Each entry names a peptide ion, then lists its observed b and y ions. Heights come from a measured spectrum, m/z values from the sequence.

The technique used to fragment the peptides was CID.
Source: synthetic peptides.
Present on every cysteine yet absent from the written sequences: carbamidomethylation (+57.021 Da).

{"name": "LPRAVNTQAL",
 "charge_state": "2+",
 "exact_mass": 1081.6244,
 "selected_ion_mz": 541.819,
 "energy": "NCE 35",
 "Mz": [203.139, 211.144, 269.179, 326.200, 331.198, 367.245, 376.724, 432.245, 436.751, 438.282, 440.754, 476.272, 485.277, 537.351, 546.288, 645.357, 651.394, 716.394, 752.441, 872.495, 880.500, 951.537, 969.548],
 "abundance": [142, 30, 10, 26, 67, 122, 37, 291, 36, 94, 294, 1000, 437, 7, 5, 56, 163, 51, 204, 61, 363, 68, 22],
 "label": ["y2", "b2", "b5²⁺", "b6²⁺", "y3", "b3", "b7²⁺", "y4", "y8²⁺", "b4", "b8²⁺", "b9²⁺", "y9²⁺", "b5", "y5", "y6", "b6", "y7", "b7", "y8", "b8", "b9", "y9"]}

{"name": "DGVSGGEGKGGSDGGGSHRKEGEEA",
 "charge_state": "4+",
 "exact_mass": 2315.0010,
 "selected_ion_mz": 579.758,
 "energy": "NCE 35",
 "Mz": [173.056, 219.098, 272.124, 273.472, 348.140, 348.169, 359.156, 367.176, 386.183, 394.183, 405.162, 405.190, 416.178, 422.693, 443.532, 451.204, 472.543, 473.199, 478.233, 491.550, 494.720, 500.210, 510.557, 521.749, 534.204, 550.260, 552.234, 552.244, 553.256, 572.263, 578.771, 580.744, 594.942, 602.242, 607.281, 634.284, 637.766, 637.956, 653.291, 656.963, 659.263, 662.299, 664.795, 699.978, 708.311, 734.332, 736.822, 742.992, 749.811, 765.332, 787.358, 818.400, 829.380, 844.380, 857.891, 901.401, 950.923, 955.459, 979.433, 988.433, 1022.949, 1042.491, 1049.463, 1103.460, 1217.503],
 "abundance": [31, 2, 334, 40, 1, 1, 99, 1, 3, 4, 11, 11, 20, 4, 21, 5, 21, 20, 4, 19, 12, 3, 28, 5, 6, 2, 33, 33, 32, 12, 1, 1, 1, 15, 109, 246, 5, 5, 1000, 6, 4, 4, 84, 9, 58, 26, 26, 8, 3, 206, 7, 1, 2, 4, 14, 5, 1, 1, 1, 2, 1, 1, 1, 1, 1],
 "label": ["b2", "y2", "b3", "y7³⁺", "y3", "y9³⁺", "b4", "y10³⁺", "y11³⁺", "b9²⁺", "y4", "y12³⁺", "b5", "b10²⁺", "y13³⁺", "b11²⁺", "y14³⁺", "b6", "y8²⁺", "y15³⁺", "b12²⁺", "b18³⁺", "y16³⁺", "y9²⁺", "y5", "y10²⁺", "b13²⁺", "b19³⁺", "y17³⁺", "y18³⁺", "y11²⁺", "b14²⁺", "b20³⁺", "b7", "y12²⁺", "y20³⁺", "b16²⁺", "b21³⁺", "y21³⁺", "b22³⁺", "b8", "y6", "y13²⁺", "b23³⁺", "y14²⁺", "y24³⁺", "y15²⁺", "b24³⁺", "b18²⁺", "y16²⁺", "b9", "y7", "y17²⁺", "b10", "y18²⁺", "b11", "y20²⁺", "y8", "y21²⁺", "b12", "y22²⁺", "y9", "b23²⁺", "b13", "b15"]}

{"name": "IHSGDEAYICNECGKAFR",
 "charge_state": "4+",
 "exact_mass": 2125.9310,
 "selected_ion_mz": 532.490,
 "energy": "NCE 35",
 "Mz": [174.445, 175.119, 193.452, 197.116, 198.106, 251.150, 261.163, 289.674, 289.810, 320.140, 322.187, 327.824, 338.182, 355.659, 369.689, 381.167, 393.224, 395.204, 434.211, 437.190, 473.217, 491.232, 493.733, 496.896, 510.231, 521.319, 539.910, 571.247, 573.748, 578.252, 578.912, 597.259, 626.270, 627.790, 630.769, 639.273, 651.614, 671.956, 695.291, 709.321, 710.310, 738.372, 744.840, 775.306, 803.817, 809.361, 867.414, 873.374, 895.385, 903.383, 981.457, 986.458, 1007.431, 1146.488],
 "abundance": [1, 3, 1, 1, 1, 5, 2, 6, 6, 12, 3, 2, 5, 109, 11, 95, 7, 1, 18, 211, 438, 98, 230, 53, 24, 31, 2, 1000, 53, 5, 9, 7, 15, 673, 13, 43, 4, 4, 7, 276, 317, 2, 8, 3, 2, 1, 1, 206, 1, 1, 1, 17, 1, 1],
 "label": ["y4³⁺", "y1", "y5³⁺", "y3²⁺", "b4²⁺", "b2", "y4²⁺", "y5²⁺", "y7³⁺", "b6²⁺", "y2", "y8³⁺", "b3", "b7²⁺", "y6²⁺", "y9³⁺", "y3", "b4", "y7²⁺", "b8²⁺", "y11³⁺", "y8²⁺", "b9²⁺", "y12³⁺", "b5", "y4", "y13³⁺", "y9²⁺", "b10²⁺", "y14³⁺", "b15³⁺", "y15³⁺", "y16³⁺", "y10²⁺", "b11²⁺", "b6", "b17³⁺", "y17³⁺", "b12²⁺", "y11²⁺", "b7", "y6", "y12²⁺", "b13²⁺", "b14²⁺", "y13²⁺", "y7", "b8", "y15²⁺", "b16²⁺", "y8", "b9", "y17²⁺", "b10"]}